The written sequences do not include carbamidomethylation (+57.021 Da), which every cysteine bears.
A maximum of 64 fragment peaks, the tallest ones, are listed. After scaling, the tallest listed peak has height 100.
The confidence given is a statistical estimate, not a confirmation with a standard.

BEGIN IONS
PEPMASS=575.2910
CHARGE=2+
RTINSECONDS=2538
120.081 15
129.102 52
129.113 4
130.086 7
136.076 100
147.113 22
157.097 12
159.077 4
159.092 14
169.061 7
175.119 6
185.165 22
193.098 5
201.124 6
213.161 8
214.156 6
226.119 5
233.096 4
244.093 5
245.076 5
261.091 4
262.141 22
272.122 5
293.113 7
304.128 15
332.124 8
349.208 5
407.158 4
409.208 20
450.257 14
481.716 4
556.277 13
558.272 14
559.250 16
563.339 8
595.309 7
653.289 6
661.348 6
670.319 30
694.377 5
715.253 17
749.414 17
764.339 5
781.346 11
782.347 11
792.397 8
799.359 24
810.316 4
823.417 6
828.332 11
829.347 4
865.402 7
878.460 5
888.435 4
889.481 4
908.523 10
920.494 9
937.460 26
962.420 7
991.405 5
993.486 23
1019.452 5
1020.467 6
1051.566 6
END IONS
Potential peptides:
1) GVDEWLTTTK [near certain, 99%]
Protein's organism: Homo sapiens | Observed mass: 1148.567 Da | Stretches of unproven order: G1-V2
Peak identities: {"129.102": "a2", "993.486": "y8", "147.113": "y1", "749.414": "y6", "159.092": "imm W", "450.257": "y4", "157.097": "b2", "563.339": "y5", "130.086": "y1-NH3", "272.122": "b3", "349.208": "y3", "878.460": "y7"}
Further peaks fit a co-eluting peptide: EGYENFFDK/2 at m/z 574.75, with y2 262.141, y3 409.208, y4 556.277, y5 670.319, y6 799.359, y7 962.420, y8 1019.452

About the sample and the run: Sampled organism(s): Homo sapiens. Sample conditions: material: colon biopsy tissue; clinical group: severe ulcerative colitis; treatment: none (no infliximab history). Proteins were subjected to digestion with trypsin. Acquired on Orbitrap Exploris 480 with HCD.